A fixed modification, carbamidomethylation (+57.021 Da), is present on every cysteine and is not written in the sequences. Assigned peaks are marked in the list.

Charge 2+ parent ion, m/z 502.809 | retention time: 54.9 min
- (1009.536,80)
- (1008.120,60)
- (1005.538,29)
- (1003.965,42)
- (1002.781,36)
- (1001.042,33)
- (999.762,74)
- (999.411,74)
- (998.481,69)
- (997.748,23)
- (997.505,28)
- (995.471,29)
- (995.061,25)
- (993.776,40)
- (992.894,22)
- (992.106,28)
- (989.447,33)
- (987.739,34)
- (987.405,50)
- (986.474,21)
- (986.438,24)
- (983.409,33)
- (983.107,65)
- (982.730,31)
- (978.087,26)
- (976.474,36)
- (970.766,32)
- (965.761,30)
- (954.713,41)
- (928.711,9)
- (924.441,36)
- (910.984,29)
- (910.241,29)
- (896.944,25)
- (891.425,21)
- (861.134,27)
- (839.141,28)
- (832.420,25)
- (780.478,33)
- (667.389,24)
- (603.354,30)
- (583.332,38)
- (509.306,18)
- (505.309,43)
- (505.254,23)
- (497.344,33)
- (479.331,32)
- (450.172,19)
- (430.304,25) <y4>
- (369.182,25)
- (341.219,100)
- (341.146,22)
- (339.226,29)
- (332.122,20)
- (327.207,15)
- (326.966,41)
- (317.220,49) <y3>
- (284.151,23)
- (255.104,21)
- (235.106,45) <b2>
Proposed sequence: YALLNLLGK (confidence 90%)
Molecular formula: C48H81N11O12; Calculated mass: 1003.6066 Da; Bond coverage: 3 of 8; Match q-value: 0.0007; Neutral mass: 1003.603 Da; Order not shown by the fragments: Y1-A2, L3-N5, L7-K9

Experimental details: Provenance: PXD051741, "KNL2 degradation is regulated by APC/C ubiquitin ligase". The biological source of the sample is Arabidopsis thaliana. GS-tagged KNL2 was affinity-purified on IgG magnetic beads from PSB-D cell extracts, separated by SDS-PAGE, and the gel lanes were sliced and digested in-gel with trypsin. Peptides were run on a C18 nanoLC coupled to a maXis plus UHR-QTOF with DDA and CID. Experimental condition: extract: IgG bead affinity purification, in-gel tryptic digest. Proteins were subjected to digestion with trypsin. The instrument in this experiment was maXis.